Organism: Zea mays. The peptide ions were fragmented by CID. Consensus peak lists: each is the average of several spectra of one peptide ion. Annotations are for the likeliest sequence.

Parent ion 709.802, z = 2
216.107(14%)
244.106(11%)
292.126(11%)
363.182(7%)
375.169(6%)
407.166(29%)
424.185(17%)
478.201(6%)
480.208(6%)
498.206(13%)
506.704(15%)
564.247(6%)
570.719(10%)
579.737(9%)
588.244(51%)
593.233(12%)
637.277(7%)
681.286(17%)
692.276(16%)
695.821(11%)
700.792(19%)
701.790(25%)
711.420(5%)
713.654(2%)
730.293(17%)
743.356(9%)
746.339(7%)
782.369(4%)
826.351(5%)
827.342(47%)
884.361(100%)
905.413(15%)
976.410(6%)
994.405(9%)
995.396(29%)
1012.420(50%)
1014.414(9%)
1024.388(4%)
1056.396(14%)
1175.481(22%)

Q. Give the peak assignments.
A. y8 (884.36); y10++ (588.24); y9 (1012.42); y7 (827.34); b3 (407.17); y9-NH3 (995.40); y10 (1175.48); precursor-H2O++ (700.79); y6 (730.29); y11++ (681.29); b9 (1056.40); y5 (593.23); int YQ (292.13); b2 (244.11); y10-NH3++ (579.74); y9-H2O (994.41); y3 (363.18); int WYQ (478.20); b7 (826.35)

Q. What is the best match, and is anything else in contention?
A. GWYQGPHDDSEK
How sure: 99%

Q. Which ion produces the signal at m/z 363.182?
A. The peak at m/z 363.182 comes from y3, that is, the last 3 residues (SEK), charge 1+.